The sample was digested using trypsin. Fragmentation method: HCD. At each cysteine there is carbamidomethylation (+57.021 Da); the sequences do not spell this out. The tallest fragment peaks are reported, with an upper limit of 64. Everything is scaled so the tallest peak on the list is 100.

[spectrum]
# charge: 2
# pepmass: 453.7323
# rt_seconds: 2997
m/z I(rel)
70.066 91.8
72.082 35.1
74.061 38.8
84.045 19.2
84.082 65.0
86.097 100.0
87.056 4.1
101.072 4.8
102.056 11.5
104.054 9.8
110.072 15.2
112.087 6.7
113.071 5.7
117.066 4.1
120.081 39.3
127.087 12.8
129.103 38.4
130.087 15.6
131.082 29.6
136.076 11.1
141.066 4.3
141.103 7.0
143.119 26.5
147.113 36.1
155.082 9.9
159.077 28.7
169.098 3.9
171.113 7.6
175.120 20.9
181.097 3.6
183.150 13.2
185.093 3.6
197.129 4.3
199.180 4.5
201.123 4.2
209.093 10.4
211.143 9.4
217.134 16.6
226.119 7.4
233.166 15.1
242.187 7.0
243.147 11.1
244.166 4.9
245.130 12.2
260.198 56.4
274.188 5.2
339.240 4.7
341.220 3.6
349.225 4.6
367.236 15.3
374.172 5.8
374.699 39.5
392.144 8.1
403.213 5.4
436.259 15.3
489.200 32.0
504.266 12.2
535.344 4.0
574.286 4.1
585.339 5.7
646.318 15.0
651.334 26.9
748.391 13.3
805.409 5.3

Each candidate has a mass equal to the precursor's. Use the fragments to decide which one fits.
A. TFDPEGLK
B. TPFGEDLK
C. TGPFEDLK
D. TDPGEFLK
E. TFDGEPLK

Answer: C
Count of matched b and y ions: 4 for A, 5 for B, 9 for C, 4 for D and 4 for E.

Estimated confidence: 0.99
Ions assigned:
147.113	y(1)
260.198	y(2)
504.266	y(4)
651.334	y(5)
748.391	y(6)
374.699	y(6)(2+)
805.409	y(7)
403.213	y(7)(2+)
159.077	b(2)
129.103	y(1)-H2O
130.087	y(1)-NH3
242.187	y(2)-H2O
141.066	b(2)-H2O
74.061	a(1)
131.082	a(2)
127.087	int. GP-CO
155.082	int. GP
217.134	int. PF-CO
245.130	int. PF
374.172	int. PFE
392.144	int. FED
489.200	int. PFED
70.066	imm(P)
84.045	imm(E-H2O)
84.082	imm(K-NH3)
86.097	imm(L/I)
102.056	imm(E)
120.081	imm(F)